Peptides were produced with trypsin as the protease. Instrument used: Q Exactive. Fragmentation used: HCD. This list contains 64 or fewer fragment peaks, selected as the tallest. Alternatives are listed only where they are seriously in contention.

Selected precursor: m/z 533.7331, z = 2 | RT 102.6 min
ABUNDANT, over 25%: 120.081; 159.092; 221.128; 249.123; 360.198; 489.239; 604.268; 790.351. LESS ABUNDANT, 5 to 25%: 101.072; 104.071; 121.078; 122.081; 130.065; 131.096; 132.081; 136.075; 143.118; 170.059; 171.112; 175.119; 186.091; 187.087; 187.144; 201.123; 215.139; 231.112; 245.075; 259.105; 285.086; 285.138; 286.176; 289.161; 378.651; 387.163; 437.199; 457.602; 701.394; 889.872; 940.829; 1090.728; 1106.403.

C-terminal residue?
Arginine, written R.

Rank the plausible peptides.
* EFWDEANR (0.99)

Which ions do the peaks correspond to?
immonium F = 120.081, immonium W = 159.092, y1 = 175.119, int DE = 245.075, a2 = 249.123, b2-H2O = 259.105, y2 = 289.161, y3 = 360.198, y6-NH3++ = 387.163, y4 = 489.239, y5 = 604.268, y6 = 790.351

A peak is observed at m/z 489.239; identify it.
You are looking at y4 at m/z 489.239, which corresponds to the last 4 residues (EANR), charge 1+.

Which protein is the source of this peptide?
Eukaryotic translation initiation factor 3 subunit K (LOC112295620, A0A2K1J144), residues 120 to 127 (not unique: other genes encoding it, 1).